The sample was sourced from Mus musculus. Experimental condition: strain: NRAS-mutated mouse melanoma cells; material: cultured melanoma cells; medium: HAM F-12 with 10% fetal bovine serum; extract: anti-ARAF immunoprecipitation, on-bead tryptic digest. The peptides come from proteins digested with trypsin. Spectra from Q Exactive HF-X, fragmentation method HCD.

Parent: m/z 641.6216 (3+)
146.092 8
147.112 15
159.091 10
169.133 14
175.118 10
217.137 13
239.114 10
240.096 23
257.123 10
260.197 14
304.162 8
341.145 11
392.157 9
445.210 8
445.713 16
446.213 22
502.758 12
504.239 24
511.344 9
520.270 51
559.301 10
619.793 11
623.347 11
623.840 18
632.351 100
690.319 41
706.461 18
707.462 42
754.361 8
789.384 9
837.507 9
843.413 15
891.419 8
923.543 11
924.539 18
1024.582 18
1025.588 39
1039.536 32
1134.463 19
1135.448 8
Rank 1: GSERPSSSSGSDVWAEER (0.90)
Modifications: none
Formula: C77H119N25O33
Calculated mass: 1921.8402 Da
Error: +1.4 ppm
Explained intensity: 16%
Cleavages seen: 5 of 17
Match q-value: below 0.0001
Protein's organism: Mus musculus
Precursor neutral mass: 1921.843 Da
Order not fixed by the main ion series: G1-D12, A15-E16
Peak labels:
146.092 8 unassigned
147.112 15 unassigned
159.091 10 Imm-W
169.133 14 unassigned
175.118 10 y1
217.137 13 unassigned
239.114 10 unassigned
240.096 23 unassigned
257.123 10 unassigned
260.197 14 unassigned
304.162 8 y2
341.145 11 unassigned
392.157 9 unassigned
445.210 8 unassigned
445.713 16 unassigned
446.213 22 unassigned
502.758 12 unassigned
504.239 24 y4
511.344 9 unassigned
520.270 51 unassigned
559.301 10 unassigned
619.793 11 unassigned
623.347 11 unassigned
623.840 18 unassigned
632.351 100 unassigned
690.319 41 y5
706.461 18 unassigned
707.462 42 unassigned
754.361 8 unassigned
789.384 9 y6
837.507 9 unassigned
843.413 15 unassigned
891.419 8 unassigned
923.543 11 unassigned
924.539 18 unassigned
1024.582 18 unassigned
1025.588 39 unassigned
1039.536 32 unassigned
1134.463 19 b12
1135.448 8 unassigned